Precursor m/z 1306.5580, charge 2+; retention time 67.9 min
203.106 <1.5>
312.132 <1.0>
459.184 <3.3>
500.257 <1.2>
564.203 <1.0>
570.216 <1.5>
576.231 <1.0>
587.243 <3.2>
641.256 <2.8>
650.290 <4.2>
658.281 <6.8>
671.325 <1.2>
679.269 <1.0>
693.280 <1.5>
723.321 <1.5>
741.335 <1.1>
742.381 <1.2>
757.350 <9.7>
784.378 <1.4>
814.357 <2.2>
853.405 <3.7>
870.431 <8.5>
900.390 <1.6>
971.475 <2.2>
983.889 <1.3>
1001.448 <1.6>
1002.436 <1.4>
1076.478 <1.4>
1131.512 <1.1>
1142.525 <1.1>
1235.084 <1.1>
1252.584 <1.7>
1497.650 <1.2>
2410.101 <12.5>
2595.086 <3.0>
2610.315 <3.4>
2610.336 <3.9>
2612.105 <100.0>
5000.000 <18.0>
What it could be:
* SNQEQAVITC[Carbamidomethyl]DFSMTSYC[Carbamidomethyl]VSER (confidence 90%)
Chemical formula: C106H166N30O41S3 | Monoisotopic mass: 2611.0989 Da | Error: +1.0 ppm | Bonds covered: 9 of 21 | Precursor neutral mass: 2611.101 Da
Annotated peaks: 2612.105 precursor | 757.350 b7 | 870.431 b8 | 658.281 b6 | 650.290 y5 | 853.405 b8-NH3 | 459.184 b4 | 587.243 b5 | 641.256 b6-NH3 | 971.475 b9 | 900.390 y7 | 570.216 b5-NH3 | 1131.512 b10 | 312.132 b3-H2O

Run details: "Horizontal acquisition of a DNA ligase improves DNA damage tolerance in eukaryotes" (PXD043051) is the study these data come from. Material from Adineta vaga was analysed. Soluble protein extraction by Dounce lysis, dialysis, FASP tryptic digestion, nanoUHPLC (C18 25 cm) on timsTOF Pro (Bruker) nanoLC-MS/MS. Sample details: material: whole animal soluble protein extract. Protease used: trypsin. Mass spectrometer used: timsTOF Pro.